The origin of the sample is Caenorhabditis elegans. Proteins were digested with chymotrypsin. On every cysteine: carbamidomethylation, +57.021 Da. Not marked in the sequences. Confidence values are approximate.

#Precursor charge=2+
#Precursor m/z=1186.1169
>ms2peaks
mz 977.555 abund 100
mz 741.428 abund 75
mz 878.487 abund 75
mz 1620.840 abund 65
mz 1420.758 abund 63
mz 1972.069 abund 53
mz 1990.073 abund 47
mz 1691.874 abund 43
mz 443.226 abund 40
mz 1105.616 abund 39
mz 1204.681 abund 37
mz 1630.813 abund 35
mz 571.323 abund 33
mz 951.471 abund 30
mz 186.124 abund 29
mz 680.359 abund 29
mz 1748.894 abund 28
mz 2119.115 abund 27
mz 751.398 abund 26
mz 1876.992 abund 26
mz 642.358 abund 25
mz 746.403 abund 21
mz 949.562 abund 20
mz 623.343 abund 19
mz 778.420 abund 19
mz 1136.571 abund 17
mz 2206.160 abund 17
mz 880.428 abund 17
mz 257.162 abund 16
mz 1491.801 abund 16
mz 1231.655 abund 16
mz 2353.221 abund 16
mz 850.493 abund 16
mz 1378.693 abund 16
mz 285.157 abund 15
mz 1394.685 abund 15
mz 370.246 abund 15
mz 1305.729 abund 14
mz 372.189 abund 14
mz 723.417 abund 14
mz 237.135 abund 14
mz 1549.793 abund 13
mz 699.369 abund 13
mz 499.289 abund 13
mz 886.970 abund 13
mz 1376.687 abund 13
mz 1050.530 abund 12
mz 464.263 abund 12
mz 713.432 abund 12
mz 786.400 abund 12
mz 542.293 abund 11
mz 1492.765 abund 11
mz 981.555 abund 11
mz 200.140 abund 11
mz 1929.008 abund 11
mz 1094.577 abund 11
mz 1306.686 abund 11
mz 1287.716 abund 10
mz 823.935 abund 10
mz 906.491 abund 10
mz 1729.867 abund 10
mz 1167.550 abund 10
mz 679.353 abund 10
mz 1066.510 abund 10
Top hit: AKGADKAVHVQVTDAEAGKLESF [99%]
PTMs: none | Elemental formula: C103H167N29O35 | Precursor error: +0.6 ppm | Bond coverage: 20 of 22 | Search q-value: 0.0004 | Protein match: Electron transfer flavoprotein subunit beta (etfb-1, Q9TXI4) | Position in protein: 77-99 | Species: Caenorhabditis elegans | Observed mass: 2370.219 Da | Order not fixed by the main ion series: A1-K2, A4-D5
Peak identities: 186.124 (internal KG), 200.140 (b2), 237.135 (internal VH), 257.162 (b3), 370.246 (internal AGKL), 372.189 (internal KGAD), 443.226 (b5), 464.263 (internal VHVQ), 571.323 (b6), 623.343 (y5), 642.358 (b7), 680.359 (y6), 713.432 (a8), 723.417 (b8-H2O), 741.428 (b8), 746.403 (b15²⁺), 751.398 (y7), 850.493 (a9), 878.487 (b9), 949.562 (a10), 951.471 (y9), 977.555 (b10), 1066.510 (y10), 1094.577 (b22-H2O²⁺), 1105.616 (b11), 1167.550 (y11), 1204.681 (b12), 1287.716 (b13-H2O), 1305.729 (b13), 1376.687 (y13-H2O), 1394.685 (y13), 1420.758 (b14), 1491.801 (b15), 1620.840 (b16), 1630.813 (y15), 1691.874 (b17), 1729.867 (y16), 1748.894 (b18), 1876.992 (b19), 1929.008 (y18), 1972.069 (b20-H2O), 1990.073 (b20), 2119.115 (b21), 2206.160 (b22)